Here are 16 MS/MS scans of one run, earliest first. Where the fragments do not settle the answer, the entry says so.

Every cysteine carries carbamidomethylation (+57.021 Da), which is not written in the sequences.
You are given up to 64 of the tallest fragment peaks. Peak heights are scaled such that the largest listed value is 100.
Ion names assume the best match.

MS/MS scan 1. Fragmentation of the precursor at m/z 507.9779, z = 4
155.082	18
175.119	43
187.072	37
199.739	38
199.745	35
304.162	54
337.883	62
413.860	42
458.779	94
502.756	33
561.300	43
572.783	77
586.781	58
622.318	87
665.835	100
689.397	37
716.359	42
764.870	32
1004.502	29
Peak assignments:
175.119	y1 +R
304.162	y2 +E
561.300	y4 +KE
689.397	y5 +K
1004.502	y8 +GEE
502.756	y8++
572.783	y10-H3PO4++
622.318	y11-H3PO4++
665.835	y12-H3PO4++
716.359	y13-H3PO4++
187.072	GE internal
Possible identities:
* GAAGENTSVS(ph)AGEEKKEER [0.99]
Calculated monoisotopic mass: 2027.8797 Da
Protein match: Testis-specific Y-encoded-like protein 5 (TSPYL5, Q86VY4)

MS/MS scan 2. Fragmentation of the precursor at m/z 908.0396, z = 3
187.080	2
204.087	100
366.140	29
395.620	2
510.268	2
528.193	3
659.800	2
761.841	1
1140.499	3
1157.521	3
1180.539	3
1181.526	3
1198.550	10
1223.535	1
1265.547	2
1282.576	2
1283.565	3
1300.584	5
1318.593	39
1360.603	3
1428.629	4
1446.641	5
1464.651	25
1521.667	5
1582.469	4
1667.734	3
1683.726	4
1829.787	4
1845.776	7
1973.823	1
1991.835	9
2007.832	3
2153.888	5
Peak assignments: -
Possible identities: no confident match

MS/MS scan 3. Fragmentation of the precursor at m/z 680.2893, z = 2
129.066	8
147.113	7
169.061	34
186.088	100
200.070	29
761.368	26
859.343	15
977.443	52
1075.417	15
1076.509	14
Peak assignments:
147.113	y1 +K
859.343	y7
1075.417	y9 +SE
186.088	b2 +GQ
761.368	y7-H3PO4
977.443	y9-H3PO4
1076.509	y10-H3PO4
169.061	b2-NH3
Possible identities:
* GQVSESEDS(ph)ITK [0.45]
* GQVSES(ph)EDSITK [0.30]
* GQVSESEDSIT(ph)K [0.15]
Protein match: Chromosome-associated kinesin KIF4A (KIF4A, O95239)

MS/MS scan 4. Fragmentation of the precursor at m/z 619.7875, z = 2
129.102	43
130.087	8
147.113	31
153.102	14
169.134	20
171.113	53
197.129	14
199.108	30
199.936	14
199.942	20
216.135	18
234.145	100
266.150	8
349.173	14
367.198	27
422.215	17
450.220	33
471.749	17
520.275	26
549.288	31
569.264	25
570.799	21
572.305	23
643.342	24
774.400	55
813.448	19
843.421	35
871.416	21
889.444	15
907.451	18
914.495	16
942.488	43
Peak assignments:
147.113	y1 +K
234.145	y2 +S
349.173	y3 +D
450.220	y4 +T
549.288	y5 +V
774.400	y7 +PQ
569.264	y10++ +PVS(ph)
199.108	b2 +TP
129.102	y1-H2O
130.087	y1-NH3
216.135	y2-H2O
843.421	y8-H3PO4
422.215	y8-H3PO4++
942.488	y9-H3PO4
471.749	y9-H3PO4++
520.275	y10-H3PO4++
367.198	b4-H3PO4
907.451	b9-H3PO4
171.113	a2
570.799	prec-H3PO4++
169.134	PV-CO internal
197.129	PV internal
Possible identities:
* TPVS(ph)PQVTDSK [0.99]
Calculated monoisotopic mass: 1237.5591 Da
Protein match: Krueppel-like factor 11 (KLF11, O14901)

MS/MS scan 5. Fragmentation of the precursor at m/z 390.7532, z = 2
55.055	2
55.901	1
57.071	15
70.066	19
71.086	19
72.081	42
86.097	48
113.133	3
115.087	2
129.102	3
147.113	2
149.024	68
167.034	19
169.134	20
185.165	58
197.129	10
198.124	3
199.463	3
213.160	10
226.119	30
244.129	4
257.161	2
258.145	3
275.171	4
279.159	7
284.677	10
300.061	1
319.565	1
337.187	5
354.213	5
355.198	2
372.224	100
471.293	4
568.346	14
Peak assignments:
147.113	y1 +K
275.171	y2 +Q
372.224	y3 +P
471.293	y4 +V
568.346	y5 +P
284.677	y5++
213.160	b2 +VL
129.102	y1-H2O
257.161	y2-H2O
258.145	y2-NH3
354.213	y3-H2O
355.198	y3-NH3
185.165	a2
169.134	PV-CO internal
197.129	PV internal
198.124	PQ-CO internal
226.119	PQ internal
70.066	P immonium
72.081	V immonium
86.097	L/I immonium
Possible identities:
* VLPVPQK [0.90]
Calculated monoisotopic mass: 779.4905 Da
Protein match: Beta-casein (CSN2, P02666)

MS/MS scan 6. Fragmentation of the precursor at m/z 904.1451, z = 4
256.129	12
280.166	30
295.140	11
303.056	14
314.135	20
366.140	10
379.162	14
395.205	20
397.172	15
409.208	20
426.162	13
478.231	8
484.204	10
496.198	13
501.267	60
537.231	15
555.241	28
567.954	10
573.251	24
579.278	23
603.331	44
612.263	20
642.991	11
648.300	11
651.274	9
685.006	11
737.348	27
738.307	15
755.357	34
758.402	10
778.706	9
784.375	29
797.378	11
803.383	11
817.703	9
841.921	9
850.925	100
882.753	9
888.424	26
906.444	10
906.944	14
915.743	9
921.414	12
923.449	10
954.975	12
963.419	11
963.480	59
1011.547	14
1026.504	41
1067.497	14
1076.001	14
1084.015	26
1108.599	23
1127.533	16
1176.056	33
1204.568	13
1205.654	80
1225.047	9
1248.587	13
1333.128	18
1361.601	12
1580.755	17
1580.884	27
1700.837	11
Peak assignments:
501.267	y4
758.402	y6 +KE
1011.547	y9 +GPV
1108.599	y10 +P
1205.654	y11 +P
603.331	y11++
1700.837	y15
850.925	y15++
963.480	y17++ +PQ
1225.047	y22++
841.921	y15-H2O++
906.444	y16-NH3++
954.975	y17-NH3++
1026.504	y19-H3PO4++
1084.015	y20-H3PO4++
1127.533	y21-H3PO4++
1176.056	y22-H3PO4++
1204.568	y23-H3PO4++
280.166	b3-H3PO4
409.208	b4-H3PO4
755.357	b8-H3PO4
923.449	b10-H3PO4
1067.497	b12-H3PO4
256.129	SAP internal
314.135	PES internal
484.204	EPQE internal
496.198	PCTH internal
573.251	PESTSA internal
906.944	y16-NH3++ 13C
Possible identities:
* S(ph)LPESTSAPASGPSDGS(ph)PQPCTHPPGPVKEPQEK [0.45]
* SLPESTS(ph)APASGPSDGS(ph)PQPCTHPPGPVKEPQEK [0.25]
* SLPES(ph)TSAPASGPSDGS(ph)PQPCTHPPGPVKEPQEK [0.10]
* SLPEST(ph)SAPASGPSDGS(ph)PQPCTHPPGPVKEPQEK [0.05]
Protein match: NF-kappa-B inhibitor epsilon (NFKBIE, O00221)

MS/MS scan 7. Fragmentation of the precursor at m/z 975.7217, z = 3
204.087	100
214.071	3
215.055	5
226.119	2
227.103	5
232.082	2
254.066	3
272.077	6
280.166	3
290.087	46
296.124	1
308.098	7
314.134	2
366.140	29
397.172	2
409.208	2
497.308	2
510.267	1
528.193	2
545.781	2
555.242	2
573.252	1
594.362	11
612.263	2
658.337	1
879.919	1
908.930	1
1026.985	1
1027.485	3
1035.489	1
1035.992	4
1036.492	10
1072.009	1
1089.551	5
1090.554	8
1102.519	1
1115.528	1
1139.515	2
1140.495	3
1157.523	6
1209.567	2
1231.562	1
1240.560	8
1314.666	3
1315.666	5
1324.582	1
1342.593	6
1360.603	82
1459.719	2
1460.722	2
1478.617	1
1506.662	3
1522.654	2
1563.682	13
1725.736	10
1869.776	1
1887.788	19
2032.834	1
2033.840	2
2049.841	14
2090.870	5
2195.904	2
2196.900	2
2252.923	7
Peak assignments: -
Possible identities: not identified

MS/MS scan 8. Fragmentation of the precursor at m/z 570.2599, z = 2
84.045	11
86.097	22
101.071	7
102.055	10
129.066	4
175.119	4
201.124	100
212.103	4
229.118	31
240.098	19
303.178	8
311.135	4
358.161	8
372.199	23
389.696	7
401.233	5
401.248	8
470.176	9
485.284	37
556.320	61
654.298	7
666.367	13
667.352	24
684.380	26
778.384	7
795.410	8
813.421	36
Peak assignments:
175.119	y1 +R
303.178	y2 +Q
470.176	y3 +S(ph)
654.298	y5 +AI
229.118	b2 +DL
358.161	b3 +E
372.199	y3-H3PO4
485.284	y4-H3PO4
556.320	y5-H3PO4
684.380	y6-H3PO4
813.421	y7-H3PO4
201.124	a2
84.045	E-H2O immonium
86.097	L/I immonium
101.071	Q immonium
102.055	E immonium
Possible identities:
* DLEQAIS(ph)QR [0.99]
Calculated monoisotopic mass: 1138.5020 Da
Protein match: Transcription factor p65 (RELA, Q04206)

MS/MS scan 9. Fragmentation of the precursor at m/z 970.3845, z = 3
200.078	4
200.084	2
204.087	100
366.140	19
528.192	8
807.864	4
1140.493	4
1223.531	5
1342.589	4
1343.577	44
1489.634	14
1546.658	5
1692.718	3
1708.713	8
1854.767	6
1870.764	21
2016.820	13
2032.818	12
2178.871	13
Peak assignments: -
Possible identities: no confident match

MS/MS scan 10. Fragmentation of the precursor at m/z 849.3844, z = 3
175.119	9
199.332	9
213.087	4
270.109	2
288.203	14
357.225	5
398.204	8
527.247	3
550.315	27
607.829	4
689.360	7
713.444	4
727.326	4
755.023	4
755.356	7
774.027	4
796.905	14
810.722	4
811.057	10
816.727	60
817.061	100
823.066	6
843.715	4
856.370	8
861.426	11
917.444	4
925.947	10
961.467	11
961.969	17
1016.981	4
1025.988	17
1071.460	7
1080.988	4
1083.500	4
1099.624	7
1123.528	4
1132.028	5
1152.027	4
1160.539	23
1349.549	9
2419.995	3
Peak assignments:
175.119	y1 +R
288.203	y2 +L
398.204	b4
527.247	b5 +E
727.326	b7 +AE
856.370	b8 +E
1071.460	b10 +SQ
1349.549	b12 +YD
357.225	y3-H3PO4
713.444	y6-H3PO4
1099.624	y10-H3PO4
550.315	y10-H3PO4++
607.829	y11-H3PO4++
689.360	y12-H3PO4++
796.905	y14-H3PO4++
861.426	y15-H3PO4++
925.947	y16-H3PO4++
961.467	y17-H3PO4++
1025.988	y18-H3PO4++
1083.500	y19-H3PO4++
1132.028	y20-H3PO4++
1160.539	y21-H3PO4++
1080.988	b20-H3PO4++
816.727	prec-H3PO4+++
843.715	prec-NH3+++
213.087	PD internal
270.109	GPD internal
817.061	prec-H3PO4+++ 13C
961.969	y17-H3PO4++ 13C
Possible identities:
* KGPDEAEESQYDSGIESLRS(ph)LR [0.60]
* KGPDEAEESQYDSGIES(ph)LRSLR [0.35]
Protein match: NF-kappa-B inhibitor epsilon (NFKBIE, O00221)

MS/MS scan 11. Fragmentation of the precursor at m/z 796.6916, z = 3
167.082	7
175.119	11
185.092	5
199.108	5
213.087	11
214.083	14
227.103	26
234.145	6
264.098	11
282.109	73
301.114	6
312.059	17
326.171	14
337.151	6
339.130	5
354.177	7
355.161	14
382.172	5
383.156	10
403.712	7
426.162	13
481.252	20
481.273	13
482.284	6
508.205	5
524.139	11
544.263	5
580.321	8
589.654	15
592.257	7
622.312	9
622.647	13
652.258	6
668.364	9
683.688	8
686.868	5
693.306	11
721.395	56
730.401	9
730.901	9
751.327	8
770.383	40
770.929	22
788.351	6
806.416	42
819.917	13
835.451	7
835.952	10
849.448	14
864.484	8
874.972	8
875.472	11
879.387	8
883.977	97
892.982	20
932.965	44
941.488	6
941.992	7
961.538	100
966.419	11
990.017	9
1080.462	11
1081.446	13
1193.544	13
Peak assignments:
175.119	y1 +R
482.284	y4 +HAV
668.364	y5 +W
864.484	y7 +PV
961.538	y8 +P
481.273	y8++
770.383	y13++
819.917	y14++ +V
932.965	y16++ +PE
312.059	b3 +SGS(ph)
524.139	b5 +PD
326.171	y5-NH3++
721.395	y13-H3PO4++
770.929	y14-H3PO4++
835.451	y15-H3PO4++
883.977	y16-H3PO4++
941.488	y17-H3PO4++
990.017	y18-H3PO4++
214.083	b3-H3PO4
426.162	b5-H3PO4
652.258	b7-H3PO4
751.327	b8-H3PO4
167.082	PS-H2O internal
185.092	PS internal
199.108	PE-CO internal
213.087	PD internal
227.103	PE internal
835.952	y15-H3PO4++ 13C
941.992	y17-H3PO4++ 13C
Possible identities:
* SGS(ph)PDPEVPSRAS(ph)PPVWHAVR [0.65]
* S(ph)GSPDPEVPSRAS(ph)PPVWHAVR [0.15]
* SGS(ph)PDPEVPS(ph)RASPPVWHAVR [0.15]
Protein match: EZH inhibitory protein (EZHIP, Q86X51)

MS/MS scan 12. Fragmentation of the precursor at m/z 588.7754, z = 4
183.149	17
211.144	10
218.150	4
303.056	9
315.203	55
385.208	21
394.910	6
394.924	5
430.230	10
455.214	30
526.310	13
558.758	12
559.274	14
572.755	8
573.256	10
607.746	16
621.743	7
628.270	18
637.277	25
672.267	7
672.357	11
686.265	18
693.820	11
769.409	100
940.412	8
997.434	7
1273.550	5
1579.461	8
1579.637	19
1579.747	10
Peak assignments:
218.150	y2 +AK
315.203	y3 +P
430.230	y4 +D
559.274	y5 +E
672.357	y6 +I
769.409	y7 +P
385.208	y7++
526.310	b5
621.743	b11++
686.265	b12++ +E
940.412	b9-H3PO4
997.434	b10-H3PO4
572.755	b11-H3PO4++
1273.550	b12-H3PO4
637.277	b12-H3PO4++
693.820	b13-H3PO4++
183.149	PI-CO internal
211.144	PI internal
455.214	PIED internal
573.256	b11-H3PO4++ 13C
Possible identities:
* SRGPKS(ph)DDDGFEIVPIEDPAK [0.90]
* S(ph)RGPKSDDDGFEIVPIEDPAK [0.05]
Calculated monoisotopic mass: 2351.0682 Da
Protein match: pre-rRNA 2'-O-ribose RNA methyltransferase FTSJ3 (FTSJ3, Q8IY81)

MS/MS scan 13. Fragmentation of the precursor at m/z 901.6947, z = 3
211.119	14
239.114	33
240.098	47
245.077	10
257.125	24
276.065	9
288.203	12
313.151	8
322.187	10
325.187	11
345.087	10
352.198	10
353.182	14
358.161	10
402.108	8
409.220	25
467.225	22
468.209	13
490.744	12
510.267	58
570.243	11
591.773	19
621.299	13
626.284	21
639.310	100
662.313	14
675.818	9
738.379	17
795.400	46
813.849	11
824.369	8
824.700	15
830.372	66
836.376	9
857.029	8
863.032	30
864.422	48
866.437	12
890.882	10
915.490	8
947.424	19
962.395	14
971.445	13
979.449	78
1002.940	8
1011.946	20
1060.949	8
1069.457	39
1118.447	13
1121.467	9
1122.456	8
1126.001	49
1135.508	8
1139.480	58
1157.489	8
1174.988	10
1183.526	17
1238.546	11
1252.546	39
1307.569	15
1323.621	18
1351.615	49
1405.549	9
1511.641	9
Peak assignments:
322.187	y2 +FR
409.220	y3 +S
510.267	y4 +T
639.310	y5 +E
738.379	y6 +V
795.400	y7 +G
962.395	y8 +S(ph)
257.125	b2 +QQ
621.299	y5-H2O
864.422	y8-H3PO4
979.449	y9-H3PO4
1139.480	y10-H3PO4
570.243	y10-H3PO4++
1238.546	y11-H3PO4
1405.549	y12-H3PO4
1118.447	y19-H3PO4++
1174.988	y20-H3PO4++
239.114	b2-H2O
240.098	b2-NH3
352.198	b3-H2O
353.182	b3-NH3
467.225	b4-H2O
468.209	b4-NH3
866.437	b7-NH3
490.744	b8-H2O++
1183.526	b10-NH3
591.773	b10-H2O++
245.077	DE internal
276.065	CD internal
358.161	IDE internal
Possible identities:
* QQIDELRDSDS(ph)VCDS(ph)GVETSFR [0.65]
* QQIDELRDS(ph)DSVCDS(ph)GVETSFR [0.30]
Protein match: Nuclear factor NF-kappa-B p105 subunit (NFKB1, P19838)

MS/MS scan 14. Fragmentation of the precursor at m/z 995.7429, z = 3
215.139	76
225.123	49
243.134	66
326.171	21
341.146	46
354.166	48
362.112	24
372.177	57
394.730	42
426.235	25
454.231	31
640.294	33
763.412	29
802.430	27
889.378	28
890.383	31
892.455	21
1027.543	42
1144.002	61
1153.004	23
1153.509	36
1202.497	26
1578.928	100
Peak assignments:
763.412	y6
892.455	y7 +E
243.134	b2 +EL
372.177	b3 +E
225.123	b2-H2O
354.166	b3-H2O
215.139	a2
341.146	PEN internal
454.231	LPEN internal
640.294	PENIAD internal
Possible identities:
* ELELPENIADSS(ph)CTGS(ph)TEESEMLKR [0.10]
* ELELPENIADS(ph)SCTGS(ph)TEESEMLKR [0.10]
* ELELPENIADS(ph)S(ph)CTGSTEESEMLKR [0.05]
* ELELPENIADSSCT(ph)GS(ph)TEESEMLKR [0.05]

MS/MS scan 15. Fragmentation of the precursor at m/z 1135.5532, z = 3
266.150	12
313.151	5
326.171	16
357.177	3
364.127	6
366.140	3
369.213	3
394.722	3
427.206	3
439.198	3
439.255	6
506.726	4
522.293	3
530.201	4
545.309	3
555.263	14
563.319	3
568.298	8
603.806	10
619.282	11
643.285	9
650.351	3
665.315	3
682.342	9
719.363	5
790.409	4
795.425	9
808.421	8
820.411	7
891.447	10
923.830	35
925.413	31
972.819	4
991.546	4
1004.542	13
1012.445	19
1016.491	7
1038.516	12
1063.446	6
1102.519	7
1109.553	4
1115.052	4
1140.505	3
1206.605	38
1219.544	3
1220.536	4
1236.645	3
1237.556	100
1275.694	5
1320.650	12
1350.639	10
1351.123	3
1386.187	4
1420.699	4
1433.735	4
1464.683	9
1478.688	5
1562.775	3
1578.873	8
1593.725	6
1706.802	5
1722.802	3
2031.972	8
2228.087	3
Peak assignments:
427.206	y3 +HDR
555.263	y4 +Q
925.413	y8
1012.445	y9 +S
506.726	y9++
1140.505	y10 +Q
1237.556	y11 +P
619.282	y11++
1350.639	y12 +L
1464.683	y13 +N
1593.725	y14 +E
1706.802	y15 +I
2031.972	y18 +PVE
1016.491	y18++
2228.087	y20 +PV
369.213	b4
1219.544	y11-H2O
1220.536	y11-NH3
1275.694	b14-H3PO4
313.151	PQS internal
326.171	PVE internal
357.177	IEN internal
364.127	PVS(ph) internal
439.255	PVEI internal
522.293	PVPVE internal
568.298	PVEIE internal
682.342	PVEIEN internal
Possible identities:
* SALPVS(ph)PSISSAPVPVEIENLPQSPGTDQHDR [0.60]
* SALPVSPSISS(ph)APVPVEIENLPQSPGTDQHDR [0.10]
* SALPVSPSIS(ph)SAPVPVEIENLPQSPGTDQHDR [0.10]
* SALPVSPS(ph)ISSAPVPVEIENLPQSPGTDQHDR [0.10]
Protein match: Band 4.1-like protein 5 (EPB41L5, Q9HCM4)

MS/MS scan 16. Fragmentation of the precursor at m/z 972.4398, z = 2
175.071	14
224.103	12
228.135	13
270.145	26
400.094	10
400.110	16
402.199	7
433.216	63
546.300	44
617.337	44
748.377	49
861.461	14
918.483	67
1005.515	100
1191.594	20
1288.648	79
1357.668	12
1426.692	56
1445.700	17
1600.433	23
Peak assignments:
433.216	y4
546.300	y5 +L
617.337	y6 +A
748.377	y7 +M
861.461	y8 +L
918.483	y9 +G
1005.515	y10 +S
1191.594	y11 +W
1288.648	y12 +P
175.071	b2 +SS
402.199	b4 +LN
1357.668	y13-H3PO4
270.145	b3-H2O
228.135	LN internal
Possible identities:
* SSLNSS(ph)PWSGLMALGNSR [0.95]
Calculated monoisotopic mass: 1942.8608 Da
Protein match: Dolichyl-diphosphooligosaccharide--protein glycosyltransferase subunit STT3B (STT3B, Q8TCJ2)

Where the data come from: Sample origin: Homo sapiens. Recorded for this sample: strain: U2OS; material: cells; genotype: stable HA-RelA expression; treatment: etoposide; dose: 50 µM; time: 60 min; medium: DMEM with 10% FBS; extract: anti-HA RelA immunoprecipitation, TiO2 phosphopeptide enrichment. Digest: trypsin. Spectra were acquired by HCD fragmentation; the instrument was Q Exactive HF.